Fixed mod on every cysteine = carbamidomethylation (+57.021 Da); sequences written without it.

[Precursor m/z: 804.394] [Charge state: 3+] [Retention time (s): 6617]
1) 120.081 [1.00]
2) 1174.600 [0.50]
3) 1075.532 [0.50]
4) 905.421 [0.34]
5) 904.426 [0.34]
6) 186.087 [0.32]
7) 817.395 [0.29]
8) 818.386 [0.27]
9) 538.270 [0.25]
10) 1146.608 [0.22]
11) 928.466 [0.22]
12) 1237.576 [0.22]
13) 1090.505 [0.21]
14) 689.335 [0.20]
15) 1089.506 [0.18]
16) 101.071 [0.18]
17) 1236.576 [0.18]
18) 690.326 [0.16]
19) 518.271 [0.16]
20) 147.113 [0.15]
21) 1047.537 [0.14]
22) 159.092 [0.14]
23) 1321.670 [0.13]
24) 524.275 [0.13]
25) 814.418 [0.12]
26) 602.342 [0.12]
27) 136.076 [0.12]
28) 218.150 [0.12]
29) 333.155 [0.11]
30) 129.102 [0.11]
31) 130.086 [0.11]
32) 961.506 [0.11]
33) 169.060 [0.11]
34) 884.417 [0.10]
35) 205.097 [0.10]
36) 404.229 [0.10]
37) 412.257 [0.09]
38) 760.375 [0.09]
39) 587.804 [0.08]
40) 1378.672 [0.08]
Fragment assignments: Q immonium (101.071); F immonium (120.081); y1-18 (129.102); y1-17 (130.086); y1 (147.113); W immonium (159.092); b2-17 (169.060); b2 (186.087); internal FG (205.097); y2 (218.150); internal FGQ (333.155); y3 (404.229); y4 (518.271); b9^2 (538.270); b10^2 (587.804); b5 (602.342); y6 (689.335); y7 (760.375); b7 (814.418); y8 (817.395); y9 (904.426); y9 13C (905.421); b8 (928.466); a9 (1047.537); b9 (1075.532); y11 (1089.506); y11 13C (1090.505); a10 (1146.608); b10 (1174.600); y12 (1236.576); y12 13C (1237.576); b11 (1321.670)
Top hit: GQIFRPDNFVFGQSGAGNNWAK isolated at M+1 (prob. 90%)
Modified residues: none
Backbone bonds with an ion: 15 of 21
Residues the ladder does not order: G1-Q2, I3-R5, P6-D7, G12-Q13, G17-N18

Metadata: The specimen is from Homo sapiens. The sample: strain: primary HUVEC; material: umbilical vein endothelial cells; mixed conditions: Rickettsia conorii infected vs LPS stimulated. The peptide ions were fragmented by HCD.